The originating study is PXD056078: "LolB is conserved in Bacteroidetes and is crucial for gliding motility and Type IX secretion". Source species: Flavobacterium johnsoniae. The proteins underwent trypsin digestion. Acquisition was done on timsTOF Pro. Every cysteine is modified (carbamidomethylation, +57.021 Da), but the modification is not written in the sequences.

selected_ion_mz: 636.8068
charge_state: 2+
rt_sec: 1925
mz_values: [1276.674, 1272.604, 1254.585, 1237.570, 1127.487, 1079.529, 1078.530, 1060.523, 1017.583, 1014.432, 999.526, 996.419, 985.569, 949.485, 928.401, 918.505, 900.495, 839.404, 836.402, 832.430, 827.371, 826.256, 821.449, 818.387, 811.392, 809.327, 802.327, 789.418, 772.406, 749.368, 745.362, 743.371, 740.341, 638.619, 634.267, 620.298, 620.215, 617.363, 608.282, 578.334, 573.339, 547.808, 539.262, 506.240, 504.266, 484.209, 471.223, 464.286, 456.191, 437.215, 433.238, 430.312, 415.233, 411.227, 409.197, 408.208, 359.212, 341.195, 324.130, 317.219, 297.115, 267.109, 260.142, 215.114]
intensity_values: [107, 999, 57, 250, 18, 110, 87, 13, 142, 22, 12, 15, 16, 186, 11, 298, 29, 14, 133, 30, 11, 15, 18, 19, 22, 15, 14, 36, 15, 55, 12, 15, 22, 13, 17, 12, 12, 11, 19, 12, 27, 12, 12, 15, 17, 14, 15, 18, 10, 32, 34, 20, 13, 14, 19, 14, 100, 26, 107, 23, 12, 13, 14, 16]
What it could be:
1) GHELSN[Ammonia-loss]GMFGIK (confidence 0.70)
2) another sequence or form (confidence 0.30)
Fragment ions:
y3 317.219
y4 464.286
y7 749.368
y8 836.402
y9 949.485
y10 1078.530
b3 324.130
b4 437.215
b8 809.327
y8-H2O 818.387
y10-H2O 1060.523
b5-H2O 506.240
prec 1272.604
y10 isotope 1079.529